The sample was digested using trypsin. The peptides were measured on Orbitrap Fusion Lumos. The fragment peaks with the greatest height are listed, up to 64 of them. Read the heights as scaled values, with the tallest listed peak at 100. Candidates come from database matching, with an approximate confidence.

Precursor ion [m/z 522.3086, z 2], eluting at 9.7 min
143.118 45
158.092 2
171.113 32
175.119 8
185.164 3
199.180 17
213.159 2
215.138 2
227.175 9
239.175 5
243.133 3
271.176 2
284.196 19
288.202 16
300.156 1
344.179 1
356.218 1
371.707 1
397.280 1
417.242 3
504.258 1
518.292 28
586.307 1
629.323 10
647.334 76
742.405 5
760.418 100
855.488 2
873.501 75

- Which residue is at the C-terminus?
  Arginine (R).

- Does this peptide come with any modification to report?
  No, none to report.

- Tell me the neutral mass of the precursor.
  1042.603 Da, calculated as (m/z − 1.00728) × 2.

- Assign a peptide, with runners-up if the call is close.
  AVILETELR, confident, 99%

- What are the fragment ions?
  175.119: y1
288.202: y2
417.242: y3
518.292: y4
647.334: y5
760.418: y6
873.501: y7
171.113: b2
284.196: b3
397.280: b4
158.092: y1-NH3
271.176: y2-NH3
629.323: y5-H2O
742.405: y6-H2O
371.707: y6-H2O 2+
855.488: y7-H2O
143.118: a2
185.164: VI-CO internal
199.180: IL-CO internal
213.159: VI internal
215.138: LE-CO internal
227.175: IL internal
243.133: LE internal
344.179: LET internal
356.218: ILE internal

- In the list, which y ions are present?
  y1, y2, y3, y4, y5, y6 and y7.